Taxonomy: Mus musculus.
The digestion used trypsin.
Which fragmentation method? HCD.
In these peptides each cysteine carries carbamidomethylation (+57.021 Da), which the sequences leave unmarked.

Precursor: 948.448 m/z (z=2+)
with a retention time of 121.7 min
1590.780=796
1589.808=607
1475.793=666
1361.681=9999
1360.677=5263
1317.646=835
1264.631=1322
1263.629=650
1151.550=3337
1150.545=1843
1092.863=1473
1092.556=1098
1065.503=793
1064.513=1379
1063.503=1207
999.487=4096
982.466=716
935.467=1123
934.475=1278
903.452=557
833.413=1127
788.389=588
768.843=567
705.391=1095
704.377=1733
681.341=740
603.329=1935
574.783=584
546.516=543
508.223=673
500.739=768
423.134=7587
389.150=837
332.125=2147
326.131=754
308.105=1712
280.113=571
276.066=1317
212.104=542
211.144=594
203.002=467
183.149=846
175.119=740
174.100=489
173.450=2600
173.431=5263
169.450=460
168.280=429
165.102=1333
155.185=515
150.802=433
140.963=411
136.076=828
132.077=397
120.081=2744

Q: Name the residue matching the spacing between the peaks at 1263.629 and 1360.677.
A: With a residue mass of 97.053, proline (P) matches the gap of 97.048.

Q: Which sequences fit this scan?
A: FCDLPLSETETPMSLR
Probability: 99%

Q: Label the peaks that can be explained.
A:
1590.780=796 ?
1589.808=607 ?
1475.793=666 ?
1361.681=9999 ?
1360.677=5263 y12
1317.646=835 ?
1264.631=1322 ?
1263.629=650 y11
1151.550=3337 ?
1150.545=1843 y10
1092.863=1473 ?
1092.556=1098 ?
1065.503=793 ?
1064.513=1379 y9 13C
1063.503=1207 y9
999.487=4096 ?
982.466=716 ?
935.467=1123 ?
934.475=1278 y8
903.452=557 ?
833.413=1127 y7
788.389=588 ?
768.843=567 ?
705.391=1095 ?
704.377=1733 y6
681.341=740 ?
603.329=1935 y5
574.783=584 ?
546.516=543 ?
508.223=673 ?
500.739=768 ?
423.134=7587 b3
389.150=837 internal-CDL
332.125=2147 ?
326.131=754 ?
308.105=1712 b2
280.113=571 a2
276.066=1317 ?
212.104=542 ?
211.144=594 ?
203.002=467 ?
183.149=846 ?
175.119=740 y1
174.100=489 ?
173.450=2600 ?
173.431=5263 ?
169.450=460 ?
168.280=429 ?
165.102=1333 ?
155.185=515 ?
150.802=433 ?
140.963=411 ?
136.076=828 ?
132.077=397 ?
120.081=2744 immonium F

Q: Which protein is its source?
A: X-linked retinitis pigmentosa GTPase regulator-interacting protein 1 (Rpgrip1, Q9EPQ2), residues 1193 to 1208.

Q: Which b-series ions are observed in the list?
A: b2 and b3.